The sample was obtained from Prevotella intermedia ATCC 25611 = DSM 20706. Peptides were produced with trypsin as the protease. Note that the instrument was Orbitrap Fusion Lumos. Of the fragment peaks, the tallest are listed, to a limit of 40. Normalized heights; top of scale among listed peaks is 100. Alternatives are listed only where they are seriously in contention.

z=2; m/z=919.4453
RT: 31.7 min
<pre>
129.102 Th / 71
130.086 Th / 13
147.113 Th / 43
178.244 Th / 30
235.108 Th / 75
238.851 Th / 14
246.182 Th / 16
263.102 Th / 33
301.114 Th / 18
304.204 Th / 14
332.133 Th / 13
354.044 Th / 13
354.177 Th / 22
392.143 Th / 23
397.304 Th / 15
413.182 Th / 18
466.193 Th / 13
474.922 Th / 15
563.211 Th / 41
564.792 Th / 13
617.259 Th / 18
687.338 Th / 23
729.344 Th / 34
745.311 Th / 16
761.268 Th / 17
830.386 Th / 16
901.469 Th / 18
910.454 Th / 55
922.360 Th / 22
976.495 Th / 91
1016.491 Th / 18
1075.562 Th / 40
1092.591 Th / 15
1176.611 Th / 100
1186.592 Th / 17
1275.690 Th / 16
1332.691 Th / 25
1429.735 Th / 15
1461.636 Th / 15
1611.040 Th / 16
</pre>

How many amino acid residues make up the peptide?
17 residues.

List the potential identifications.
* DFENGVTVGGDKEELTK [0.99]

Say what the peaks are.
129.10 (y1-18), 130.09 (y1-17), 147.11 (y1), 235.11 (a2), 263.10 (b2), 301.11 (internal-ENG), 392.14 (b3), 563.21 (b5), 745.31 (b7-18), 901.47 (y8-18), 976.50 (y9), 1075.56 (y10), 1176.61 (y11), 1332.69 (y13)

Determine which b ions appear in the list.
b2, b3 and b5.